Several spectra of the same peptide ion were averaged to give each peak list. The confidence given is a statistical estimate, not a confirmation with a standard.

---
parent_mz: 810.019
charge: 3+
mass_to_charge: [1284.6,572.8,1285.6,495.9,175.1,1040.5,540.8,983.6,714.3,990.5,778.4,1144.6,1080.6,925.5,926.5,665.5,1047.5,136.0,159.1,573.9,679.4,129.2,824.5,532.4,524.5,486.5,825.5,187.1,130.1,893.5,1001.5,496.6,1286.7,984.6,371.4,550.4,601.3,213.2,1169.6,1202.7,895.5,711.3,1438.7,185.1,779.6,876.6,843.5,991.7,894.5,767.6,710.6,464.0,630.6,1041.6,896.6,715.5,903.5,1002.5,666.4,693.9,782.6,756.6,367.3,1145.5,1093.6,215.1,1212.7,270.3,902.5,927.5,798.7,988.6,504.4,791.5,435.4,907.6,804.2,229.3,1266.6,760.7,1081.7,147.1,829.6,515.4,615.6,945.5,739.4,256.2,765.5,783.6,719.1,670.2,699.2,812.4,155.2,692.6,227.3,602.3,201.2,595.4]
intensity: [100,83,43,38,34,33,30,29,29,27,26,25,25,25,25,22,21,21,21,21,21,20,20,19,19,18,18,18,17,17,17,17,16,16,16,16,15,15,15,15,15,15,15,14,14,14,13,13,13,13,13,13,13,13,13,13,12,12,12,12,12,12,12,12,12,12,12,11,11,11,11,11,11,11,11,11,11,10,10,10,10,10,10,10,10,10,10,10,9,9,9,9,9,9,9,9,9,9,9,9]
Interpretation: VRFEFMDDEDPGPDLDDLM[+15.9949]R
Assignment confidence: near certain, 99%
Modified residues: oxidation on M19; Monoisotopic mass: 2427.0359 Da; Cleavages seen: 15 of 19; Order not fixed by the main ion series: V1-R2, F3-E4, M6-D7, L18-M19
Matched peaks: b10 = 1284.6; y10 2+ = 572.8; b10 M+1 = 1285.6; y8 2+ = 495.9; y1 = 175.1; b8 = 1040.5; y8 = 990.5; y6 = 778.4; y10 = 1144.6; b7 = 925.5; y5 = 665.5; y9 = 1047.5; b5 = 679.4; b4 = 532.4; y7 = 893.5; y4 = 550.4; b9 = 1169.6; b12 = 1438.7; y6 M+1 = 779.6; y8 M+1 = 991.7; b8 M+1 = 1041.6; y5 M+1 = 666.4; y10 M+1 = 1145.5; b17-H2O 2+ = 988.6; y3 = 435.4; parent-H2O 3+ = 804.2; b10-H2O = 1266.6; b2 = 256.2

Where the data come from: Biological source: Zea mays. The spectra were recorded with HCD fragmentation. Fragment m/z values are accurate only to about 0.5.